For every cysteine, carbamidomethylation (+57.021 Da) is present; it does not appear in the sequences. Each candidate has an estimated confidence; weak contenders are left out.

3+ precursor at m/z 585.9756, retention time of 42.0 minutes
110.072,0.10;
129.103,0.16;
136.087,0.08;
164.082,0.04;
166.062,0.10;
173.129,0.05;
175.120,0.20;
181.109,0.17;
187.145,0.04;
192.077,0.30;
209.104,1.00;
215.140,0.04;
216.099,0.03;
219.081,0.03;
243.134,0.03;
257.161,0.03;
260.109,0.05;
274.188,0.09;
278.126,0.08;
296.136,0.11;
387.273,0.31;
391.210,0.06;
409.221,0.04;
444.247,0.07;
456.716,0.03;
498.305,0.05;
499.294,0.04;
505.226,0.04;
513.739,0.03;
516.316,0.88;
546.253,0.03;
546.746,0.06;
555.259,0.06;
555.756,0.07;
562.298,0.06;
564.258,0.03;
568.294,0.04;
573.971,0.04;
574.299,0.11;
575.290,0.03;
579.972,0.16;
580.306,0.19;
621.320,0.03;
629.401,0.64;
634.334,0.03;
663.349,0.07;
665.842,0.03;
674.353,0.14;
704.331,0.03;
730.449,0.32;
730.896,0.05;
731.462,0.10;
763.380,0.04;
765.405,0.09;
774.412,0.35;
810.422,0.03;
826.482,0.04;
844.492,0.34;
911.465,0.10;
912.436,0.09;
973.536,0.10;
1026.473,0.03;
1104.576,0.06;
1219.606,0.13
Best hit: AHSIKDMENTLQ[+0.9840]LVR (prob. 99%)
Chemical formula: C74H126N22O25S | Share of listed intensity explained: 81% | Cleavages seen: 14 of 14 | Protein: ATP-dependent (S)-NAD(P)H-hydrate dehydratase (NAXD, Q8IW45) | Organism: Homo sapiens | Neutral mass: 1754.905 Da | Order taken from the database: none
Peaks accounted for:
m/z 110.07: immonium H
m/z 175.12: y1
m/z 181.11: a2
m/z 187.15: internal TL-CO
m/z 209.10: b2
m/z 215.14: internal TL
m/z 216.10: internal NT
m/z 243.13: internal LQ[+0.9840]
m/z 257.16: y2-NH3
m/z 274.19: y2
m/z 278.13: b3-H2O
m/z 296.14: b3
m/z 387.27: y3
m/z 391.21: b4-H2O
m/z 409.22: b4
m/z 444.25: internal SIKD
m/z 456.72: b8++
m/z 498.31: y4-H2O
m/z 499.29: y4-NH3
m/z 505.23: b9-NH3++
m/z 513.74: b9++
m/z 516.32: y4
m/z 555.26: b10-H2O++
m/z 555.76: b10-H2O++ M+1
m/z 562.30: y14+++
m/z 564.26: b10++
m/z 579.97: parent-H2O+++
m/z 580.31: parent-NH3+++
m/z 629.40: y5
m/z 634.33: b6-H2O
m/z 665.84: y11-NH3++
m/z 674.35: y11++
m/z 730.45: y6
m/z 730.90: y12++
m/z 765.41: y13-H2O++
m/z 774.41: y13++
m/z 826.48: y7-H2O
m/z 844.49: y7
m/z 912.44: b8
m/z 973.54: y8
m/z 1026.47: b9
m/z 1104.58: y9
m/z 1219.61: y10

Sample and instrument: The sample material stems from Homo sapiens. Digestion protease: trypsin. The peptide ions were fragmented by HCD.